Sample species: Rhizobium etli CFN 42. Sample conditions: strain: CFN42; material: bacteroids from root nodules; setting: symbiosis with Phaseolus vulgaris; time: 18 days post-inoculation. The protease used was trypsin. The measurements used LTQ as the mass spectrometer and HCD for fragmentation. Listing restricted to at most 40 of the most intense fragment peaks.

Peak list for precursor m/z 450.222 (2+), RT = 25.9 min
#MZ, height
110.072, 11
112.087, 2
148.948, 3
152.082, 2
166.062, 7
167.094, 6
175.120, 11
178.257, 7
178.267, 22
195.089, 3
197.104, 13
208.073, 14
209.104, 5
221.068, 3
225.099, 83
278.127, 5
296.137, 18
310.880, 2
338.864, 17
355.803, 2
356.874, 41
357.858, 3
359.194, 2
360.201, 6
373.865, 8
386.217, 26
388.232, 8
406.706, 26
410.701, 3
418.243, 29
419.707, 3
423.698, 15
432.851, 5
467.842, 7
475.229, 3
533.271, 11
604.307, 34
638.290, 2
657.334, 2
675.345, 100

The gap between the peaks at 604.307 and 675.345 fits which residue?
Observed 71.038, residue mass 71.037, matched to alanine (A).

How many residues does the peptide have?
A total of 9 residues.

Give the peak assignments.
y7 (675.345); b2 (225.099); y6 (604.307); y4 (418.243); y8²⁺ (406.706); b3 (296.137); a2 (197.104); y5 (533.271); y1 (175.120); H immonium (110.072); int(HA) (209.104); b3-H2O (278.127); R-NH3 immonium (112.087); y7-H2O (657.334); b7 (638.290)

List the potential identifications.
SHAADGVSR - 99%

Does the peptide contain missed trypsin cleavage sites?
Zero missed sites.

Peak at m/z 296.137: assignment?
m/z 296.137 is assigned as b3, that is, the first 3 residues (SHA), charge 1+.

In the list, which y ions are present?
y1, y4, y5, y6, y7 and y8.